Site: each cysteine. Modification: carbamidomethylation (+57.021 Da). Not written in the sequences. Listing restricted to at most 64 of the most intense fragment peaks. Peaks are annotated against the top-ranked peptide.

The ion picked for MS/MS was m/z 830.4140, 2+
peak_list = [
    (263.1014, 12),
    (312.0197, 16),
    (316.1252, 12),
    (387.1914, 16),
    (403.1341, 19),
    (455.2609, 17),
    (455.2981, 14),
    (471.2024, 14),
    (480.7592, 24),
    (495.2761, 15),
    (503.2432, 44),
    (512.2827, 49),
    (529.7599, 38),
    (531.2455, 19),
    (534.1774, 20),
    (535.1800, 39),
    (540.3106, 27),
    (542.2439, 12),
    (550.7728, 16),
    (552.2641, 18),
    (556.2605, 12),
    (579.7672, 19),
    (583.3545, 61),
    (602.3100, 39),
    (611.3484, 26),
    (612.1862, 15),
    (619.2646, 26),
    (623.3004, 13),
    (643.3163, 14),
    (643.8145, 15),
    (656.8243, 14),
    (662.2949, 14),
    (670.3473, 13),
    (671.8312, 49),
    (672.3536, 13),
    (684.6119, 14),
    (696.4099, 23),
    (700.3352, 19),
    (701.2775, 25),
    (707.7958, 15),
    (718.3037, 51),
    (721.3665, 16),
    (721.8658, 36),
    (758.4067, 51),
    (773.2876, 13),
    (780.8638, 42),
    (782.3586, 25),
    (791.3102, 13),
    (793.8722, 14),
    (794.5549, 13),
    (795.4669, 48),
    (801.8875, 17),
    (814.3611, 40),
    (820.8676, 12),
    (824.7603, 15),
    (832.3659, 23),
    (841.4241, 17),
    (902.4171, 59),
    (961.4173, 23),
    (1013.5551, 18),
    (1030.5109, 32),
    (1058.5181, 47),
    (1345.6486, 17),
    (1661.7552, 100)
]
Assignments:
- b8, 902.4171
- b6, 718.3037
- y8, 758.4067
- b10, 1058.5181
- y5, 503.2432
- b7-NH3, 814.3611
- y6, 602.3100
- a10, 1030.5109
- b6-NH3, 701.2775
- b4, 534.1774
- internal CNQ, 403.1341
- y11, 1013.5551
Interpretation: MCNQIAIAGVVQGVAE [90%]
Theoretical neutral mass: 1658.8120 Da
Mass error: +0.9 ppm
Share of listed intensity explained: 28%
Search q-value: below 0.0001
From protein: 3-hydroxyisobutyrate dehydrogenase (CCNA_01645, A0A0H3C9X7)
Protein's organism: Caulobacter vibrioides
Residues whose order the peaks leave open: M1-Q4, I7-A8, G9-V10, Q12-E16

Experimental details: The biological source of the sample is Caulobacter vibrioides NA1000. Sample conditions: strain: NA1000; medium: PYE. Protease used: trypsin. The data come from timsTOF Pro.